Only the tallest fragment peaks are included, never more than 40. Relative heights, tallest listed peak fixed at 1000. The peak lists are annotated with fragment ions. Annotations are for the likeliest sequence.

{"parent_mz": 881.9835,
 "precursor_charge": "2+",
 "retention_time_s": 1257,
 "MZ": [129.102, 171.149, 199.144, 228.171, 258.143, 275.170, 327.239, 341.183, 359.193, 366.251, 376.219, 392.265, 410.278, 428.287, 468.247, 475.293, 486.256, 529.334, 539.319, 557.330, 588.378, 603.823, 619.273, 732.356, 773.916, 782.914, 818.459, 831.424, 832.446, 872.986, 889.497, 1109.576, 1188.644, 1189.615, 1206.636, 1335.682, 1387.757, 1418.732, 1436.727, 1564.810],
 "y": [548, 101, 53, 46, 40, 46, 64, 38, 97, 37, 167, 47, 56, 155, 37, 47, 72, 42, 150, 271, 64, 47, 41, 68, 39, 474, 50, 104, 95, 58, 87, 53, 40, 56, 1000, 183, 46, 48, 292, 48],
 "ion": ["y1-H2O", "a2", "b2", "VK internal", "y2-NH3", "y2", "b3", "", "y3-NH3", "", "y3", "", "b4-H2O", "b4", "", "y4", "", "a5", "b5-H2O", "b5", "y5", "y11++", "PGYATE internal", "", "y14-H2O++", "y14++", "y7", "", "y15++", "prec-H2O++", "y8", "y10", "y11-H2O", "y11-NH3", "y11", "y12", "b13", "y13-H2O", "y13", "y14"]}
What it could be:
* VVKTEPGYATELVTQK, 0.99
Mods: none
Molecular formula: C79H131N19O26
Precursor mass error: +0.7 ppm
Backbone bonds with an ion: 12 of 15
Protein match: Sulfatase (Amuc_1033, B2UQX4)
Taxon: Akkermansia muciniphila

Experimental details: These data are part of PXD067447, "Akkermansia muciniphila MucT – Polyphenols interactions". Sample origin: Akkermansia muciniphila ATCC BAA-835. The sample: strain: MucT (ATCC BAA-835); material: cells; medium: basal medium; treatment: vehicle control; time: 21 h. The proteins were cleaved with trypsin. Mass spectrometer: Orbitrap Exploris 480. Fragmentation method: HCD.